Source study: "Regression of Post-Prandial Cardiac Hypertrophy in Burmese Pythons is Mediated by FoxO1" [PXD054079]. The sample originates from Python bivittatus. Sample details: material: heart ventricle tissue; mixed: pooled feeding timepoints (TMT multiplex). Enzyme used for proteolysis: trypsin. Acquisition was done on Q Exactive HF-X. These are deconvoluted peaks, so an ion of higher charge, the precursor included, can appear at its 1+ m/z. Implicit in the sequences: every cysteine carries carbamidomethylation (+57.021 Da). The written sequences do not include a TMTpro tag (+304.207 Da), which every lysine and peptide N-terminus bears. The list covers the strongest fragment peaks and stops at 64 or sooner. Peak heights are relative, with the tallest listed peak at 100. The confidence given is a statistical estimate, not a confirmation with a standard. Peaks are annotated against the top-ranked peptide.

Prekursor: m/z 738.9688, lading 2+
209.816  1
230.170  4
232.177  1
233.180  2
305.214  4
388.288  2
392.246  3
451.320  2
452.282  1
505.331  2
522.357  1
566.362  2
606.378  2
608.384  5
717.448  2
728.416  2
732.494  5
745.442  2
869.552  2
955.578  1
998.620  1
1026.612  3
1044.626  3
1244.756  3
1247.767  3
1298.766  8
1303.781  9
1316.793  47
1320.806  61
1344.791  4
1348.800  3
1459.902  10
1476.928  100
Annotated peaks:
ion	m/z
intact tag	305.214
y1+	451.320
b1+	452.282
y2-NH3+	505.331
y2+	522.357
b2+	608.384
a3+	717.448
b3-NH3+	728.416
y4+	732.494
b3+	745.442
y5+	869.552
b5+	955.578
a6+	998.620
b6+	1026.612
precursor+	1476.928
What it could be: {"FRHPLAK": 0.90}
Mods: only the fixed ones
Molecular formula: C57[13C]14H115N15[15N]4O14
Calculated mass: 1475.9222 Da
Precursor error: +0.6 ppm
Residues the ladder does not order: P4-L5